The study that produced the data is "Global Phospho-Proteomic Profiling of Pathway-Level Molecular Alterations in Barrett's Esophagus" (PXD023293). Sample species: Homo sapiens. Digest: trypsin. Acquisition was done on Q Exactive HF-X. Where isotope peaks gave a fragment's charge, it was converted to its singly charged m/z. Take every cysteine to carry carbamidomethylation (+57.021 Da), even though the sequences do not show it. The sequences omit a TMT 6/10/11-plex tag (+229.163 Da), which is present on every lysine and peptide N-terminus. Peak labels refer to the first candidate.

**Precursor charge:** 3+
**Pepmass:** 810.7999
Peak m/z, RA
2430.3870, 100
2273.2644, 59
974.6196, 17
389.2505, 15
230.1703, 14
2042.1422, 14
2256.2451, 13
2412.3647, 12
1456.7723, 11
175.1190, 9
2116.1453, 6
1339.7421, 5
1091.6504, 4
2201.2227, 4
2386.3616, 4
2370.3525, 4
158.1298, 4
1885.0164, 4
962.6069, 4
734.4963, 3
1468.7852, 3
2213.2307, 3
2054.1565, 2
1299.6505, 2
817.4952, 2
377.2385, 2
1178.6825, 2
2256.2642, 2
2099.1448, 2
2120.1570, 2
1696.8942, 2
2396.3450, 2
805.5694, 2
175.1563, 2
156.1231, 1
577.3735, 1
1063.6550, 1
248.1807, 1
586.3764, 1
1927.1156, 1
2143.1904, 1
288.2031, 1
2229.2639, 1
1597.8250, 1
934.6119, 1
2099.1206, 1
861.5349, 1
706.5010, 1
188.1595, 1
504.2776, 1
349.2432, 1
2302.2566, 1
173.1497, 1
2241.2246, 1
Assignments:
175.1190 → y1
288.2031 → y2
389.2505 → y3
504.2776 → y4
861.5349 → y5
974.6196 → y6
1339.7421 → y9
1468.7852 → y10
1597.8250 → y11
1696.8942 → y12
2054.1565 → y13
377.2385 → b1
734.4963 → b2
962.6069 → b4
1091.6504 → b5
1178.6825 → b6
1456.7723 → b8
1927.1156 → b10
2042.1422 → b11
2143.1904 → b12
2256.2642 → b13
349.2432 → a1
706.5010 → a2
805.5694 → a3
934.6119 → a4
1063.6550 → a5
2430.3870 → prec
586.3764 → KVE internal
230.1703 → whole tag
Shortlist:
1. FKVEESYDLKDTLR [0.99]
Error: +0.2 ppm
Intensity explained: 62%
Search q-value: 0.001
Protein match: Serpin B3 (SERPINB3, P29508)
Location: 287-300
Protein's organism: Homo sapiens